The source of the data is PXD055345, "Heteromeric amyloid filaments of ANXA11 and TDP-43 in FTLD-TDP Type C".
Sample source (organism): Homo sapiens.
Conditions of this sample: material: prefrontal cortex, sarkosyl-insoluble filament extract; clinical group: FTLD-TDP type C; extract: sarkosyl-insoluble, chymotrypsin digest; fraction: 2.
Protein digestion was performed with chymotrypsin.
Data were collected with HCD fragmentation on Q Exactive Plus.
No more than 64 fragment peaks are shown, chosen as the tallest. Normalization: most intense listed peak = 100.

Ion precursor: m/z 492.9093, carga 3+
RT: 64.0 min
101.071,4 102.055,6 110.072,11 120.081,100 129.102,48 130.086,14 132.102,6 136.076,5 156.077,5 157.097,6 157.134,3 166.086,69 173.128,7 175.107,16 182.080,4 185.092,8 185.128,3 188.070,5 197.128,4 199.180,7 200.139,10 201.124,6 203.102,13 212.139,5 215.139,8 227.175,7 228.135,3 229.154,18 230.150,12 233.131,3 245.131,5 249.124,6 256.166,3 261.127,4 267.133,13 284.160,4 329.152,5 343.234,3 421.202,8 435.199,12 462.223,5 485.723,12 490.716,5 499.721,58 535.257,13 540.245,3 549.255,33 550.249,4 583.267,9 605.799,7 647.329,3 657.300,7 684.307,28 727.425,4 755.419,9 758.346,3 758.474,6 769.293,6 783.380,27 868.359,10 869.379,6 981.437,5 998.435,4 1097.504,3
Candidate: TKLC[+57.0215]NDHEVLTF - secure
Molecular formula: C64H101N17O21S; Protein match: Heterogeneous nuclear ribonucleoprotein L-like (HNRNPLL, Q8WVV9); Taxon: Homo sapiens; Precursor neutral mass: 1475.706 Da
What each peak is: Imm-E (102.06), Imm-H (110.07), Imm-F (120.08), y1+ (166.09), internal LT-H2O (197.13), b2-H2O+ (212.14), internal LT (215.14), b2+ (230.15), y2-H2O+ (249.12), y2+ (267.13), b3+ (343.23), b7++ (435.20), b8-H2O++ (490.72), b8++ (499.72), b9-H2O++ (540.25), b9++ (549.26), b10++ (605.80), b8+ (998.44), b9+ (1097.50)